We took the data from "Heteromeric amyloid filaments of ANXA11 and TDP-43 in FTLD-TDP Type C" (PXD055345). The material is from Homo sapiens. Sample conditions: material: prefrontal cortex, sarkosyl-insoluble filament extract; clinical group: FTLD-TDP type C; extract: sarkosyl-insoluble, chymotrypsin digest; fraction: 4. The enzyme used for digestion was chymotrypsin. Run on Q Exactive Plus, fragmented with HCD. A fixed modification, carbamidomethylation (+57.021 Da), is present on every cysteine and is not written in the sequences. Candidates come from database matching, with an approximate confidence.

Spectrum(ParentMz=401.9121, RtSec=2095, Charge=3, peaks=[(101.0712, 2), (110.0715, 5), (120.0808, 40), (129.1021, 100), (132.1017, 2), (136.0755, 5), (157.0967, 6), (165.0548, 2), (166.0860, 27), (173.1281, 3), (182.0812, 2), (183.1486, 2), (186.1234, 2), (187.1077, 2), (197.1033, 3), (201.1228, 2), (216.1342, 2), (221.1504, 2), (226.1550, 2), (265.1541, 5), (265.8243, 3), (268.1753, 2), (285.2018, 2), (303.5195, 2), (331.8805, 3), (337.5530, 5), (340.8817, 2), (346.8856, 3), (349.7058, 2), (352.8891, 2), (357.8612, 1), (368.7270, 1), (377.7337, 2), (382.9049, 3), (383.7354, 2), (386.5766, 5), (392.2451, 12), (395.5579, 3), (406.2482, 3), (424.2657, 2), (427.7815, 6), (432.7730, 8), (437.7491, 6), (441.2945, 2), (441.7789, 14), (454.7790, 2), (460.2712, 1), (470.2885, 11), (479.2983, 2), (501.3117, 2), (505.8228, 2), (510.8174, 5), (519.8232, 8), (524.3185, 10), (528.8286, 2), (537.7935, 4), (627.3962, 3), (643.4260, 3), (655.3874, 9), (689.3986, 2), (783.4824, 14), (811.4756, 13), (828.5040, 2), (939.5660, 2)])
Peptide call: GVKRPSSVKVF 0.99
Modifications: none
Chemical formula: C55H94N16O14
Monoisotopic mass: 1202.7135 Da
Bond coverage: 7 of 10
Protein: Heterogeneous nuclear ribonucleoprotein L (HNRNPL, P14866)
Protein positions: 525-535
Taxon: Homo sapiens
Ions assigned:
* 166.09 = y1
* 265.15 = y2
* 460.27 = y8 2+
* 524.32 = y9 2+
* 382.90 = y10 3+
* 157.10 = b2
* 441.29 = b4
* 221.15 = b4 2+
* 811.48 = b8
* 939.57 = b9
* 470.29 = b9 2+
* 519.82 = b10 2+
* 424.27 = b4-NH3
* 510.82 = b10-H2O 2+
* 129.10 = a2
* 783.48 = a8
* 187.11 = internal SV
* 285.20 = internal KR
* 120.08 = imm(F)